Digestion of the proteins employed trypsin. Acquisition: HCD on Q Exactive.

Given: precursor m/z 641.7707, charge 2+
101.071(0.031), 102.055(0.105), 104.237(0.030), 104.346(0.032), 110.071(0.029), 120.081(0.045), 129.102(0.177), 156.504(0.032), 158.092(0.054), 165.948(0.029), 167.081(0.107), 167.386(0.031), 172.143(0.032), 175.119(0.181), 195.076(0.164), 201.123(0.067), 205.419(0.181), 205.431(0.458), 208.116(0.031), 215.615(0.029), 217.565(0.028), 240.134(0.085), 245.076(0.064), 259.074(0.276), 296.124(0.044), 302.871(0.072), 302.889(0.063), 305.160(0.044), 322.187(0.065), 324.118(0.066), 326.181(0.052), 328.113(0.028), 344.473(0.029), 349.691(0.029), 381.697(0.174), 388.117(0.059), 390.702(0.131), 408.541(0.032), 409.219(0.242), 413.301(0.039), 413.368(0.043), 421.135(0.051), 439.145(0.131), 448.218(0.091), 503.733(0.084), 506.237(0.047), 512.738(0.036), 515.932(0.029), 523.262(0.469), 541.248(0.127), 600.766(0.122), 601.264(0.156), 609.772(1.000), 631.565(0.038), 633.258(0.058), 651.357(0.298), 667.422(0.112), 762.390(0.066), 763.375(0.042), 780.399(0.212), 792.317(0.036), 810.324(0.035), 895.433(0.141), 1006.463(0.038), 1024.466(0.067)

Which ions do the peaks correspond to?
175.119 = y1; 322.187 = y2; 409.219 = y3; 523.262 = y4; 651.357 = y5; 326.181 = y5^2; 780.399 = y6; 390.702 = y6^2; 895.433 = y7; 448.218 = y7^2; 1024.466 = y8; 512.738 = y8^2; 259.074 = b2; 388.117 = b3; 158.092 = y1-17; 305.160 = y2-17; 506.237 = y4-17; 762.390 = y6-18; 763.375 = y6-17; 381.697 = y6-18^2; 1006.463 = y8-18; 503.733 = y8-18^2; 195.076 = b2-64; 324.118 = b3-64; 439.145 = b4-64; 810.324 = b7-64; 609.772 = parent-64^2; 633.258 = parent-17^2; 245.076 = internal ED; 101.071 = Q immonium; 102.055 = E immonium; 120.081 = F immonium

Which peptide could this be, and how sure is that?
(pyro)-QM(ox)EDEKNSFR
Confidence: 99%
Other possibilities: n/a

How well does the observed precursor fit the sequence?
With a calculated m/z of 641.7721, the error comes to -2.1 ppm.

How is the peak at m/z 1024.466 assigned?
Ion y8 is the peak at m/z 1024.466: the last 8 residues (EDEKNSFR), charge 1+.